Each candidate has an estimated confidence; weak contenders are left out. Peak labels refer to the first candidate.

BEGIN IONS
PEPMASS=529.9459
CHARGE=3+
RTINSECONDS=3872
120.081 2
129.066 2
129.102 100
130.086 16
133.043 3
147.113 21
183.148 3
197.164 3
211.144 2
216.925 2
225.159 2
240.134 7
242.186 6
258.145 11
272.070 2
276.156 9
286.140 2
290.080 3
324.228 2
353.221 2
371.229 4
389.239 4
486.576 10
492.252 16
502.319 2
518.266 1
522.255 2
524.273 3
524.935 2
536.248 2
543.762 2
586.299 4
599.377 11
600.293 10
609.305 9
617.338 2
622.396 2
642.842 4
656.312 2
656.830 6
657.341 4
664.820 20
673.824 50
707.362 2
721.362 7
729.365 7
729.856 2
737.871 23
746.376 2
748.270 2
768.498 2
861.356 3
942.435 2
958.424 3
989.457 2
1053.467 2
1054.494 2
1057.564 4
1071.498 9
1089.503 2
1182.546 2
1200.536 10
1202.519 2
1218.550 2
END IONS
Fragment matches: y1+ +K at 147.113; y2+ +E at 276.156; y3+ +L at 389.239; b10++ at 600.293; b12++ +LE at 721.362; y1-H2O+ at 129.102; y1-NH3+ at 130.086; y2-H2O+ at 258.145; y3-H2O+ at 371.229; y12-H2O++ at 707.362; precursor-NH3+++ at 524.273
Best candidate: RHQEYKSVGNLEK (unlikely); or ILGVDKNASED(cam)EIK (unlikely); or ILGVD(cam)KNASEDEIK (unlikely); or ILGVDK(cam)NASEDEIK (unlikely)
Neutral mass: 1586.816 Da

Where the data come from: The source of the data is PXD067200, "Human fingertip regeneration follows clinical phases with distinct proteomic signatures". Taxonomy: Homo sapiens. Sample conditions: material: wound fluid; clinical group: fingertip amputation wound; treatment: silicone finger cap. Protease used: trypsin. Data acquired on Q Exactive HF.